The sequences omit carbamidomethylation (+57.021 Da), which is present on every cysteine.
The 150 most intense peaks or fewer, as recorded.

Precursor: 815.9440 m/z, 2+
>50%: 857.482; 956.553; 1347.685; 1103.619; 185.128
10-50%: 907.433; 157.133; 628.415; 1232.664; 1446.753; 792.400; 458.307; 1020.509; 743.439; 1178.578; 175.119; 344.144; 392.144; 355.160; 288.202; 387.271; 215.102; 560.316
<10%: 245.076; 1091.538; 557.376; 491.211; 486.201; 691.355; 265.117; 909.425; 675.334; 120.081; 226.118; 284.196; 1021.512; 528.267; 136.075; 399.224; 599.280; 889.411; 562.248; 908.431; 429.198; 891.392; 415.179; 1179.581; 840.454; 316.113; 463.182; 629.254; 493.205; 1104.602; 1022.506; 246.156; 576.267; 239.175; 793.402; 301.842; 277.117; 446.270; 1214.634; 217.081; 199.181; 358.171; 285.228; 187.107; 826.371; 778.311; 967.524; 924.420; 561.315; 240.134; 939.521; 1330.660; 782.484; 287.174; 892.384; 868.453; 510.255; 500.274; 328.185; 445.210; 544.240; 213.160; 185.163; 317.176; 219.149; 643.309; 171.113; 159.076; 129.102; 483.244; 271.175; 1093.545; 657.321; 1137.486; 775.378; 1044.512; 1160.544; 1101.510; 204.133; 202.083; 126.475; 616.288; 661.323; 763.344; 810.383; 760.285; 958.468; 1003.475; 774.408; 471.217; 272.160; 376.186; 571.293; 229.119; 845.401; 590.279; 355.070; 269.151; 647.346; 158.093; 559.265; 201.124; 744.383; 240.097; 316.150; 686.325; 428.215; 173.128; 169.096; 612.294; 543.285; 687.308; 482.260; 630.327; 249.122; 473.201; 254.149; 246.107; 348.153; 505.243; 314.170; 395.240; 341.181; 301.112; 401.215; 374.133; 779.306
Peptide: AIVDEFVNDAVAVIR (0.99)
Mods: none
Formula: C73H119N19O23
Calculated mass: 1629.8726 Da
Error: +0.5 ppm
Matched intensity: 65%
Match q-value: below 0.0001
From protein: Nitronate monooxygenase domain-containing protein (SMACR_01661, A0A8S9A171)
Protein positions: 353-367
Observed mass: 1629.873 Da
Ion assignments: 120.08 imm. F; 157.13 a2; 158.09 y1-NH3; 171.11 internal AV; 175.12 y1; 185.13 b2; 185.16 internal IV-CO; 187.11 internal VD-CO; 213.16 internal IV; 215.10 internal VD; 217.08 internal DE-CO; 245.08 internal DE; 249.12 internal EF-CO; 271.18 y2-NH3; 277.12 internal EF; 284.20 b3; 288.20 y2; 301.11 internal NDA; 328.19 internal IVD; 344.14 internal VDE; 374.13 internal DEF-H2O; 376.19 internal EFV; 387.27 y3; 392.14 internal DEF; 399.22 b4; 458.31 y4; 491.21 internal VDEF; 500.27 a5; 510.26 b5-H2O; 528.27 b5; 557.38 y5; 628.42 y6; 657.32 b6-H2O; 675.33 b6; 743.44 y7; 774.41 b7; 840.45 y8-NH3; 857.48 y8; 939.52 y9-NH3; 956.55 y9; 1003.48 b9; 1103.62 y10; 1232.66 y11; 1330.66 y12-NH3; 1347.69 y12; 1446.75 y13
Further peaks fit a co-eluting peptide: EYPQEMISTGISAIDTM[+15.9949]NSIAR [z=3] - 246.16 y2; 446.27 y4; 560.32 y5; 778.31 b6; 891.39 b7

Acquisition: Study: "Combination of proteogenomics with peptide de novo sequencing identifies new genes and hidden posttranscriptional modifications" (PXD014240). The sample originates from Sordaria macrospora. Digest: trypsin.